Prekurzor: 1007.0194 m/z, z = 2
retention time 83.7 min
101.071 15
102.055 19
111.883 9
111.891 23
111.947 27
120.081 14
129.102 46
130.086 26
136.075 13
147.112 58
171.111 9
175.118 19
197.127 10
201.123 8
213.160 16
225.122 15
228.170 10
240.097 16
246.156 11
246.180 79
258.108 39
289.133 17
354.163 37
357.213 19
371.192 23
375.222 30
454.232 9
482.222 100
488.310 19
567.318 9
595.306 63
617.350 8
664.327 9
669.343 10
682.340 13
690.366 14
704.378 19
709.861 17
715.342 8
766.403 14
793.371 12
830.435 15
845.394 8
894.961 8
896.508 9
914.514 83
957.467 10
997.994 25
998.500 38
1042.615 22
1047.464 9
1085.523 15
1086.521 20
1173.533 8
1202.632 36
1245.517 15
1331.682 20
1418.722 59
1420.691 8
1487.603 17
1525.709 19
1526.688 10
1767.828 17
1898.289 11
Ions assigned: Q immonium = 101.071, E immonium = 102.055, y1-H2O = 129.102, y1-NH3 = 130.086, y1 = 147.112, a2 = 197.127, internal LS = 201.123, b2 = 225.122, y2-H2O = 228.170, internal EQ-H2O = 240.097, y2 = 246.180, internal EQ = 258.108, internal C(cam)K = 289.133, b3 = 354.163, y3-H2O = 357.213, internal IEQ = 371.192, y3 = 375.222, b4 = 482.222, y4 = 488.310, b5 = 595.306, y5 = 617.350, b6-H2O = 664.327, internal PLSEIE = 669.343, b6 = 682.340, y6 = 704.378, y12 2+ = 709.861, y13 2+ = 766.403, b7-H2O = 793.371, y14 2+ = 830.435, y15 2+ = 894.961, y8-H2O = 896.508, y8 = 914.514, precursor-H2O 2+ = 997.994, precursor-NH3 2+ = 998.500, y9 = 1042.615, y10 = 1202.632, y11 = 1331.682, y12 = 1418.722, b13 = 1525.709, b15 = 1767.828
Top candidate: (pyro)-QIEQLSEC(cam)KPLSEIEVK
Match probability: 99%
Competing matches: none close
Modified residues: cyclisation to pyroglutamate on the N-terminus and carbamidomethylation on C8 | Calculated monoisotopic mass: 2012.0136 Da | Error: +5.3 ppm | Share of listed intensity explained: 78% | Backbone bonds with an ion: 14 of 16 | Protein match: Serine/threonine-protein phosphatase (AXG93_4295s1900, A0A176WBC8) | Order not shown by the fragments: Q1-I2, P10-L11

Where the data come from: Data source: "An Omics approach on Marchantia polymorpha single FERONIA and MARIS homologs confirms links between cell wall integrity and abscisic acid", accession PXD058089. The origin of the sample is Marchantia polymorpha. Thalli with rhizoids ground, urea/DTT extraction, chloroform-methanol precipitation, trypsin digest; pooled library SCX StageTip fractionation; EASY-nLC 1200 C18 nanoLC, Q Exactive Plus, data-dependent Top15 HCD. Conditions of this sample: run type: fraction series; material: thallus with rhizoids; pooled conditions: Tak-1, Tak-2, Mpfer-1, Mpmri-1; extract: strong cation exchange fractionation; fraction: SCX fraction 6. Digestion: trypsin. Setup: Q Exactive Plus, HCD.